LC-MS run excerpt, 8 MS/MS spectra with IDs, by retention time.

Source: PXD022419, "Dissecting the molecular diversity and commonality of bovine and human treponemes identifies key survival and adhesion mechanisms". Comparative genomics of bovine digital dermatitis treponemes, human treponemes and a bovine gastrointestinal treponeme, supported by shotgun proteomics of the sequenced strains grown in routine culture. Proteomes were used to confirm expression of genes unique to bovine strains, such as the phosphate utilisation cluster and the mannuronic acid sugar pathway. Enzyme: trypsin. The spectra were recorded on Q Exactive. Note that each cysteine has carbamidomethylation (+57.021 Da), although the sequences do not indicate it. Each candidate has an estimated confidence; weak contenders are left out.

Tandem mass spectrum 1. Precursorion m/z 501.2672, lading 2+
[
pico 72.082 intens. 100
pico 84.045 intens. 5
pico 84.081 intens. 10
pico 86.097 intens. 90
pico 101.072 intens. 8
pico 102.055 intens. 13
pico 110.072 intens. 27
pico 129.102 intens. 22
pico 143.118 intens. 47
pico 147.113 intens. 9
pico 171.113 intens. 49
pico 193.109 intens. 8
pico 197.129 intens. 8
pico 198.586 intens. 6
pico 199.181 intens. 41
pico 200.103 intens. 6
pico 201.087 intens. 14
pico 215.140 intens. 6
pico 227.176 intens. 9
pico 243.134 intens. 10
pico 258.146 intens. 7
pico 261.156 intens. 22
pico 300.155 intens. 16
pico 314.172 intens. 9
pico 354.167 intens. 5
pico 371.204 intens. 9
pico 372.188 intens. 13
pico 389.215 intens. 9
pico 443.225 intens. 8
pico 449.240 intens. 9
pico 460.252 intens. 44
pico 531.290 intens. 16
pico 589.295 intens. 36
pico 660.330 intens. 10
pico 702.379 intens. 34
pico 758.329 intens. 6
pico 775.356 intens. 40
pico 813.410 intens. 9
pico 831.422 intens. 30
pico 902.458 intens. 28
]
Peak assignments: [(147.113, "y1 +K"), (261.156, "y2 +N"), (389.215, "y3 +Q"), (460.252, "y4 +A"), (589.295, "y5 +E"), (702.379, "y6 +L"), (831.422, "y7 +E"), (902.458, "y8 +A"), (171.113, "b2 +VA"), (300.155, "b3 +E"), (129.102, "y1-H2O"), (371.204, "y3-H2O"), (372.188, "y3-NH3"), (443.225, "y4-NH3"), (813.410, "y7-H2O"), (143.118, "a2"), (200.103, "internal-AQ"), (201.087, "internal-AE"), (215.140, "internal-EL-CO"), (243.134, "internal-EL"), (314.172, "internal-AEL"), (72.082, "V immonium"), (84.045, "E-H2O immonium"), (84.081, "K-NH3 immonium"), (86.097, "L/I immonium"), (101.072, "Q immonium"), (102.055, "E immonium")]
Top hit: VAELEAQNK (99%)

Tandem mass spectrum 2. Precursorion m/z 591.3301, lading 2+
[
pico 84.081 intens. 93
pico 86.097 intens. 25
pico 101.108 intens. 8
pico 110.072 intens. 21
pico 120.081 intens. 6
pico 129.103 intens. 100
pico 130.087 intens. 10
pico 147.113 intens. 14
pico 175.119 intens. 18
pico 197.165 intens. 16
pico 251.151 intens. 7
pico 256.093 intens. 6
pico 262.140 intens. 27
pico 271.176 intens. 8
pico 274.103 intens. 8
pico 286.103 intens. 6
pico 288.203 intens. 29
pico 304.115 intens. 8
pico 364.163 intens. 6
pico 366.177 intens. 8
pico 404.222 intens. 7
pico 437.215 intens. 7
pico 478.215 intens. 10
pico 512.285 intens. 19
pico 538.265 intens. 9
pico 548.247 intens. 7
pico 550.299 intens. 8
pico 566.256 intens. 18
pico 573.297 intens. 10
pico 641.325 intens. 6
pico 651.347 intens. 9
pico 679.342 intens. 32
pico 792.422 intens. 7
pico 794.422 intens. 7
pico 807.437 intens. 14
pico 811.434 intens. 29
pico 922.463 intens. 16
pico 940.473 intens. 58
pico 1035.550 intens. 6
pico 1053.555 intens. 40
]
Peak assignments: [(147.113, "y1 +K"), (262.140, "y2 +D"), (512.285, "y4 +HI"), (641.325, "y5 +E"), (811.434, "y7 +GL"), (940.473, "y8 +E"), (1053.555, "y9 +I"), (807.437, "b7"), (404.222, "b7^2"), (1035.550, "b9 +ID"), (129.103, "y1-H2O"), (130.087, "y1-NH3"), (922.463, "y8-H2O"), (101.108, "a1"), (251.151, "internal-HI"), (366.177, "internal-HID"), (437.215, "internal-GLEH"), (84.081, "K-NH3 immonium"), (86.097, "L/I immonium"), (110.072, "H immonium")]
Top hit: KIEGLEHIDK (99%)

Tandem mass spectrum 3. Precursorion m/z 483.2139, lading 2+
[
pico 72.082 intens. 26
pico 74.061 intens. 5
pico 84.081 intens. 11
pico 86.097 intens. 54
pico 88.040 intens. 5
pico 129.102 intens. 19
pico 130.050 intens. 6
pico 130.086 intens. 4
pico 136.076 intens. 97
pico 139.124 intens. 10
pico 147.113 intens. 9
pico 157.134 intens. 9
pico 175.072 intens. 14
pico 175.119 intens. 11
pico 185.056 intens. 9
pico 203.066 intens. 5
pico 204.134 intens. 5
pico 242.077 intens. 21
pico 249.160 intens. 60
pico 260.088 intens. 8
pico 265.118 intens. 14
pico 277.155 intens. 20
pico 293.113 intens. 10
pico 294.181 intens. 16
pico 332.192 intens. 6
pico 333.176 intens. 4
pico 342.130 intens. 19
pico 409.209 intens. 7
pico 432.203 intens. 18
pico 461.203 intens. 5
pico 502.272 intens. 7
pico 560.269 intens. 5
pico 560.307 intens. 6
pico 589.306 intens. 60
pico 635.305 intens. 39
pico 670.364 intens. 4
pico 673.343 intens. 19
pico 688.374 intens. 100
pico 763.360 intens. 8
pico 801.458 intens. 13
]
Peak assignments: [(147.113, "y1 +K"), (294.181, "y2 +F"), (409.209, "y3 +D"), (635.305, "y5 +PE"), (763.360, "y7 +GA"), (203.066, "b2 +DS"), (260.088, "b3 +G"), (129.102, "y1-H2O"), (130.086, "y1-NH3"), (277.155, "y2-NH3"), (185.056, "b2-H2O"), (242.077, "b3-H2O"), (88.040, "a1"), (175.072, "a2"), (342.130, "internal-PED"), (84.081, "K-NH3 immonium")]
Top hit: DSGAPEDFK (99%)
Apparently also in the isolation window: YLVSNNVR, charge 2, m/z 482.76; its peaks: y1 175.119, y4 502.272, y5 589.306, y6 688.374, y7 801.458

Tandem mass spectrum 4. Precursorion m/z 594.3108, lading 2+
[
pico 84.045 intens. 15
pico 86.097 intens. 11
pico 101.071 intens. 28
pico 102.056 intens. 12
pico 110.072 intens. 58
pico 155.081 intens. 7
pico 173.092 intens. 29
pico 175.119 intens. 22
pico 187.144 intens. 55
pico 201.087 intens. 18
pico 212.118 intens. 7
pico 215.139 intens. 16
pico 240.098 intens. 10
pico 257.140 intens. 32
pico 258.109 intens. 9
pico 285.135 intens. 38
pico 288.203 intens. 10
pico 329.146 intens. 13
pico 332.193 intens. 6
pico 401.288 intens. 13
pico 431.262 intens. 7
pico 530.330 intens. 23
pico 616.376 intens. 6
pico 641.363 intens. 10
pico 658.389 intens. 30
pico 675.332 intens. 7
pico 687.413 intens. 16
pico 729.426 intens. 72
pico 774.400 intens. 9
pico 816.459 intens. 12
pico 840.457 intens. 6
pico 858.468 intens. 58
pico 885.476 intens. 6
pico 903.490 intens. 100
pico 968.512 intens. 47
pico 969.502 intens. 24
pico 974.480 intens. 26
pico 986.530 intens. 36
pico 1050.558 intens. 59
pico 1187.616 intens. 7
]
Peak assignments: [(175.119, "y1 +R"), (616.376, "y6"), (687.413, "y7 +A"), (816.459, "y8 +E"), (903.490, "y9 +S"), (1050.558, "y10 +F"), (285.135, "b2 +HF"), (885.476, "y9-H2O"), (257.140, "a2"), (1187.616, "prec"), (84.045, "E-H2O immonium"), (86.097, "L/I immonium"), (102.056, "E immonium"), (110.072, "H immonium")]
Top hit: HFSEAISLGAR (98%)
Apparently also in the isolation window: AEQEAQELLR, charge 2, m/z 593.81; its peaks: b2 201.087, y2 288.203, b3 329.146, y3 401.288, y4 530.330, y5 658.389, y6 729.426, y7 858.468, y8 986.530

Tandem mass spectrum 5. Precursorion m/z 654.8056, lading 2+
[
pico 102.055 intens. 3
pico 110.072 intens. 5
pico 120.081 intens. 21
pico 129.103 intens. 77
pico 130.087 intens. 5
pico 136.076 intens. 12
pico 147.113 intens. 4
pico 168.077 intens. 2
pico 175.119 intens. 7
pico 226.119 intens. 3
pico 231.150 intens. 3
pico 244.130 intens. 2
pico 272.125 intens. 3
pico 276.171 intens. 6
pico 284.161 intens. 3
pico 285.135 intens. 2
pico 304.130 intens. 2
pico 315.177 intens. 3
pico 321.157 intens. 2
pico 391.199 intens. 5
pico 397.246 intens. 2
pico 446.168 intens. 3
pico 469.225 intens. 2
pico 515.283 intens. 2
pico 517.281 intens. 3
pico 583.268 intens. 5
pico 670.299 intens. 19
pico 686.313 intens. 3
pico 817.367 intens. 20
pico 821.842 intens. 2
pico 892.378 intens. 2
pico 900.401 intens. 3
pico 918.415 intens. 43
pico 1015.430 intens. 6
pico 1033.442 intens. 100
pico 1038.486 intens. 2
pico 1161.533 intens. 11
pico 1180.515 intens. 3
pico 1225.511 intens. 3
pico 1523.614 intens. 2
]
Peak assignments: [(175.119, "y1 +R"), (469.225, "y3 +MY"), (583.268, "y4 +N"), (670.299, "y5 +S"), (817.367, "y6 +F"), (918.415, "y7 +T"), (1033.442, "y8 +D"), (1161.533, "y9 +K"), (276.171, "b2 +FK"), (391.199, "b3 +D"), (321.157, "y2-NH3"), (900.401, "y7-H2O"), (1015.430, "y8-H2O"), (244.130, "internal-KD"), (120.081, "F immonium"), (136.076, "Y immonium")]
Top hit: FKDTFSNMYR (99%)

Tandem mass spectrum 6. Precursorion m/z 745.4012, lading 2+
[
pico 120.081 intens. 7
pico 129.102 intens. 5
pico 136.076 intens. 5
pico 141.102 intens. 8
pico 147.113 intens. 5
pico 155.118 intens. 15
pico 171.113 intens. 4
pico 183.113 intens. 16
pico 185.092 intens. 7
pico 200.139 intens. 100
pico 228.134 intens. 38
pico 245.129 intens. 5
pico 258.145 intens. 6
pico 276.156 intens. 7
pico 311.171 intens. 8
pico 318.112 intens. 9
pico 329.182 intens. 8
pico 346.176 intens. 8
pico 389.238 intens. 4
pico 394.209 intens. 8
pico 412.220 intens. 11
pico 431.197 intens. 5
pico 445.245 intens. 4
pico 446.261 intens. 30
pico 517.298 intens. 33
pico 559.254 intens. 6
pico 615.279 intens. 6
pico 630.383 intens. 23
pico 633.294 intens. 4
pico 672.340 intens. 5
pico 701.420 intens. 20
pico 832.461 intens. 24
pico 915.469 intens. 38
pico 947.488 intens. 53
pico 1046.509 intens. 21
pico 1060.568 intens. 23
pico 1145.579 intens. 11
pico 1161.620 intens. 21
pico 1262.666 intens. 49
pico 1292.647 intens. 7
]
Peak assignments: [(147.113, "y1 +K"), (276.156, "y2 +E"), (389.238, "y3 +L"), (446.261, "y4 +G"), (517.298, "y5 +A"), (630.383, "y6 +L"), (701.420, "y7 +A"), (832.461, "y8 +M"), (947.488, "y9 +D"), (1060.568, "y10 +I"), (1161.620, "y11 +T"), (1262.666, "y12 +T"), (228.134, "b2 +NI"), (329.182, "b3 +T"), (129.102, "y1-H2O"), (258.145, "y2-H2O"), (311.171, "b3-H2O"), (412.220, "b4-H2O"), (200.139, "a2"), (171.113, "internal-GL"), (318.112, "internal-DMA"), (431.197, "internal-IDMA")]
Top hit: NITTIDMALAGLEK (99%)
Apparently also in the isolation window: TPFVMPQSLWER, charge 2, m/z 745.88; its peaks: b3 346.176, b4 445.245, y7 915.469, y8 1046.509, y9 1145.579, y10 1292.647

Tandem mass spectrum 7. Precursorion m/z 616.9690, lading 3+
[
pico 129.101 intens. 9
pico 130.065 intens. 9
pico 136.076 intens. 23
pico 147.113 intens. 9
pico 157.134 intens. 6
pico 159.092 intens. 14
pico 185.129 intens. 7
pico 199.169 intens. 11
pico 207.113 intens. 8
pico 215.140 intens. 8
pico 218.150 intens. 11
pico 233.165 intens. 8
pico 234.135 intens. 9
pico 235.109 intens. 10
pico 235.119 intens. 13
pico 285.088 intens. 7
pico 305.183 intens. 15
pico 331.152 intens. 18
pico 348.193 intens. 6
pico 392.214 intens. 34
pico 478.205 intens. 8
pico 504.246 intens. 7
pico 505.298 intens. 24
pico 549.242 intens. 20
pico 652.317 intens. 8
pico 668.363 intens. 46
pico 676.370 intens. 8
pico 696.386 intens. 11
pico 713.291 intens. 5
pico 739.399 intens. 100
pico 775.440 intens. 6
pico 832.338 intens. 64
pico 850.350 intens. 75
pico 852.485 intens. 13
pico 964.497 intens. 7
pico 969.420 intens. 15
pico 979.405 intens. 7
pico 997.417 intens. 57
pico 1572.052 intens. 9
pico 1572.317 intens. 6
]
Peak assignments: [(147.113, "y1 +K"), (218.150, "y2 +A"), (305.183, "y3 +S"), (392.214, "y4 +S"), (505.298, "y5 +I"), (668.363, "y6 +Y"), (739.399, "y7 +A"), (852.485, "y8 +I"), (235.119, "b2 +HP"), (478.205, "b4 +NE"), (549.242, "b5 +A"), (850.350, "b7 +WD"), (997.417, "b8 +F"), (129.101, "y1-H2O"), (331.152, "b3-H2O"), (832.338, "b7-H2O"), (979.405, "b8-H2O"), (969.420, "a8"), (157.134, "internal-IA-CO"), (185.129, "internal-IA"), (207.113, "internal-AY-CO"), (235.109, "internal-AY"), (348.193, "internal-IAY"), (713.291, "internal-PNEAWD"), (136.076, "Y immonium"), (159.092, "W immonium")]
Top hit: HPNEAWDFIAYISSAK (99%)

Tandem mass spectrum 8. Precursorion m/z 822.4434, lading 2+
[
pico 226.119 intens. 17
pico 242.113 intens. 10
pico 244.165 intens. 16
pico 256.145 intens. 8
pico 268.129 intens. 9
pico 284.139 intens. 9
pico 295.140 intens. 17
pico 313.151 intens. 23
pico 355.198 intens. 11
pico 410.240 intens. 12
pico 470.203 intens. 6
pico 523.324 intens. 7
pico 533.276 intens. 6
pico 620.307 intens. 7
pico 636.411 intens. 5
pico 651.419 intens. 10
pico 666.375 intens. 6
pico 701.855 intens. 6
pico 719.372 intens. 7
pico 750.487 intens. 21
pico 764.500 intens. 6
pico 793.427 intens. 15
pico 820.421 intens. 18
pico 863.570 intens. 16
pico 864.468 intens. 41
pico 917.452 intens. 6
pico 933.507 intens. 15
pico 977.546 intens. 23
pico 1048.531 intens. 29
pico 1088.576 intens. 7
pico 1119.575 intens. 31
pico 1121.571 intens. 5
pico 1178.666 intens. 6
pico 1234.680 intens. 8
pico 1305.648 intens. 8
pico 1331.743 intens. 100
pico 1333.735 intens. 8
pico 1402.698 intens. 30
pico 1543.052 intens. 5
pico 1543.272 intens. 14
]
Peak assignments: [(244.165, "y2 +PK"), (533.276, "y5 +SMA"), (793.427, "y7 +FL"), (864.468, "y8 +A"), (977.546, "y9 +I"), (1234.680, "y12 +GSI"), (1331.743, "y13 +P"), (666.375, "y13^2"), (226.119, "b3 +GPA"), (313.151, "b4 +S"), (295.140, "b4-H2O"), (242.113, "internal-SPG"), (355.198, "internal-PGSI")]
Top hit: GPASPGSIIAFLSMAPK (99%)